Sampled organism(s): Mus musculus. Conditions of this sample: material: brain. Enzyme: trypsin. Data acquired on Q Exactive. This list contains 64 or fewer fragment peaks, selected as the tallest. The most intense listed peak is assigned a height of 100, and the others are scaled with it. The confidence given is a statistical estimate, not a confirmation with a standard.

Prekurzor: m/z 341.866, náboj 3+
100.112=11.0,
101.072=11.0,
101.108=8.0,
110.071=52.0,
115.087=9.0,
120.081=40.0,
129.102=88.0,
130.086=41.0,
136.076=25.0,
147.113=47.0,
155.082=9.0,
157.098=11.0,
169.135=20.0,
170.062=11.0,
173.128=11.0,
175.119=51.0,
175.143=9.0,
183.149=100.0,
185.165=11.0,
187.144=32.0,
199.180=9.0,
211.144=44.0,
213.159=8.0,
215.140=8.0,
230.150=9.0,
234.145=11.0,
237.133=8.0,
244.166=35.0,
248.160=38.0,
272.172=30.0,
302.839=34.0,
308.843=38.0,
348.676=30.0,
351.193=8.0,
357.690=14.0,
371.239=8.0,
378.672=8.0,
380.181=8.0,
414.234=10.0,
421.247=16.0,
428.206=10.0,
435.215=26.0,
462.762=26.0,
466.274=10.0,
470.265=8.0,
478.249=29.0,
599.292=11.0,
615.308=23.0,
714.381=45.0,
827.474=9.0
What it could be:
1) VPIVHTETK: 99%
Modified residues: none
Formula: C46H78N12O14
Calculated monoisotopic mass: 1022.5760 Da
Intensity explained: 43%
Bond coverage: 7 of 8
From protein: Protein 4.1 (Epb41, P48193)
Protein positions: 749-757
Protein's organism: Mus musculus
Neutral mass: 1022.576 Da
Stretches of unproven order: T6-E7
Identified fragments:
| m/z | ion |
|---|---|
| 147.11 | y1 |
| 248.16 | y2 |
| 478.25 | y4 |
| 615.31 | y5 |
| 714.38 | y6 |
| 357.69 | y6(2+) |
| 827.47 | y7 |
| 414.23 | y7(2+) |
| 462.76 | y8(2+) |
| 308.84 | y8(3+) |
| 129.10 | y1-18 |
| 130.09 | y1-17 |
| 230.15 | y2-18 |
| 169.14 | a2 |
| 101.11 | imm(K) |
| 110.07 | imm(H) |